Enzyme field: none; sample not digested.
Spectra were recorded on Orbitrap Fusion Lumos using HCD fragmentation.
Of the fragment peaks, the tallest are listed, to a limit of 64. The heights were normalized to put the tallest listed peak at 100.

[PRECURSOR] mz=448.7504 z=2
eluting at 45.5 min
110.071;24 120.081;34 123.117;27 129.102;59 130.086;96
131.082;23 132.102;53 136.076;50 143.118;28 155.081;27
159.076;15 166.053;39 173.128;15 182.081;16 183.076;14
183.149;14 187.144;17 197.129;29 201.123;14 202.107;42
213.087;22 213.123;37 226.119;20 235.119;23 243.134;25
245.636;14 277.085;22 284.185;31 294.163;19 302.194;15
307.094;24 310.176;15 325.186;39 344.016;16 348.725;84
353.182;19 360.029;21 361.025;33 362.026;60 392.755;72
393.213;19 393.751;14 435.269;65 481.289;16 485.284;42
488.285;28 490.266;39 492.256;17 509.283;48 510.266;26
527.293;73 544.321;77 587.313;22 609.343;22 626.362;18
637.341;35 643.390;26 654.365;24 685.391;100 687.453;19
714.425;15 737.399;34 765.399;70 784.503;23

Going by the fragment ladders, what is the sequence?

With m/z 448.7504 and charge 2+, the precursor has a neutral mass of 895.486 Da.

y series, C-terminal residue first, counted from water plus a proton (19.018):
y1 132.102: +113.084 = L/I
y(n) 544.321: +412.219 = a gap, not read here
y(n) 643.390: +99.069 = V
y(n) 714.425: +71.035 = A
From the last y ion to the whole peptide (MH+): 182.07 = a gap, not read here

b series | from N-terminus | start H+ (1.007):
b(n) 183.076: +182.069 = a gap, not read here
b(n) 353.182: +170.106 = a gap that may be A + V, or G + L/I (this step gives no order)
b(n) 509.283: +156.101 = R
b(n) 637.341: +128.058 = Q
b(n) 765.399: +128.058 = Q
Mass difference, last b ion to MH+ minus H2O: 113.08 = L/I

Sequence with mass gaps: <gap 182.069>AVRQQL. Mass does not tell L from I, so L stands for either.

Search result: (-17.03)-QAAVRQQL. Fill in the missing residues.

(-17.03)-QA accounts for the 182.069 gap (calc. 182.069).
The whole peptide comes to 895.488 Da, against 895.486 measured.

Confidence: 0.99
Ions assigned:
ion	m/z
y4	544.321
y4-NH3	527.293
b7	765.399
y1	132.102
b5	509.283
a4	325.186
b6	637.341
a2	155.081
y5	643.390
y2-NH3	243.134
a6	609.343
a3	226.119
b4	353.182
y5-NH3	626.362
b5-NH3	492.256
a5	481.289
y6	714.425
b2	183.076